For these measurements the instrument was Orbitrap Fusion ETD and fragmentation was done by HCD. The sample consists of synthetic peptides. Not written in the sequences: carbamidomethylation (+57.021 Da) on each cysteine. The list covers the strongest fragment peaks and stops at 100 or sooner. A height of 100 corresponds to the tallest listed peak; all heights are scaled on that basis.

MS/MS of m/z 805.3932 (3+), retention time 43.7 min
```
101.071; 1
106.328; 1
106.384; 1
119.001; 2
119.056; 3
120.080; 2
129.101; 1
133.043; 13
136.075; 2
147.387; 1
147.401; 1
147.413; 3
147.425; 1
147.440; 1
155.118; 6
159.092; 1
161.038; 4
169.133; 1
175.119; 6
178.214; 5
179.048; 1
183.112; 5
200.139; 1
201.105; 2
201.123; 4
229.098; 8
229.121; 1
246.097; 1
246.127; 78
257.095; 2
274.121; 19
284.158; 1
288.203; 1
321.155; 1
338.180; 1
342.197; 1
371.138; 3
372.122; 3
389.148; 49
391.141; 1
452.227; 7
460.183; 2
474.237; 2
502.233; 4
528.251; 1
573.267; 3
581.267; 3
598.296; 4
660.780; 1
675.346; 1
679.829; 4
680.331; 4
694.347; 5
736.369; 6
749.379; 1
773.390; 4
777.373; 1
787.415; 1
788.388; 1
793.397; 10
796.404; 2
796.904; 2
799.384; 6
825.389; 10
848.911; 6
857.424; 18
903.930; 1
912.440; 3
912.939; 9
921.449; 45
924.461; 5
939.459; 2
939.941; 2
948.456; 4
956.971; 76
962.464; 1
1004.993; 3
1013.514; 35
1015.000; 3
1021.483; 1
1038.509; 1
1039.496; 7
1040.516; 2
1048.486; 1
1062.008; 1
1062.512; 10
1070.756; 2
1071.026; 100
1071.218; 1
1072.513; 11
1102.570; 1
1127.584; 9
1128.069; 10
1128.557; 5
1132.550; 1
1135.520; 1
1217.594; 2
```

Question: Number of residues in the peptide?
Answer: It has 19 residues.

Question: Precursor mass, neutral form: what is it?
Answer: The m/z less the proton mass (1.00728), all multiplied by 3, is 2413.158 Da.

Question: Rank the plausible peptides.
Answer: CLDLAQQNLYRDVMLENYR (0.99)

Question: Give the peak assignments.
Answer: 1071.026 is y(17)++ | 246.127 is a(2) | 956.971 is y(15)++ | 389.148 is b(3) | 921.449 is y(14)++ | 1013.514 is y(16)++ | 274.121 is b(2) | 857.424 is y(13)++ | 133.043 is a(1) | 793.397 is y(12)++ | 1062.512 is y(17)-NH3++ | 1128.069 is y(18)++ isotope | 825.389 is y(6) | 912.939 is y(14)-NH3++ | 1127.584 is y(18)++ | 452.227 is y(3) | 1039.496 is y(8) | 848.911 is y(13)-NH3++ | 736.369 is y(11)++ | 799.384 is prec-H2O+++ | 175.119 is y(1) | 924.461 is y(7) | 694.347 is y(5) | 1128.557 is y(18)++ 2nd isotope | 948.456 is y(15)-NH3++ | 680.331 is y(10)++ isotope | 598.296 is y(9)++ | 679.829 is y(10)++ | 502.233 is b(4) | 201.123 is internal-LD-CO | 371.138 is b(3)-H2O | 581.267 is y(4) | 912.440 is y(14)-H2O++ | 1004.993 is y(16)-NH3++ | 573.267 is b(5) | 474.237 is a(4) | 1040.516 is y(8) isotope | 136.075 is imm. Y | 1021.483 is y(8)-H2O | 1062.008 is y(17)-H2O++ | 101.071 is imm. Q | 1038.509 is b(9)-H2O | 338.180 is y(2) | 229.121 is internal-LD | 321.155 is y(2)-NH3 | 342.197 is internal-LDL

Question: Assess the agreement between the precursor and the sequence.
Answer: theoretical_mz=805.3912; error=+2.5 ppm.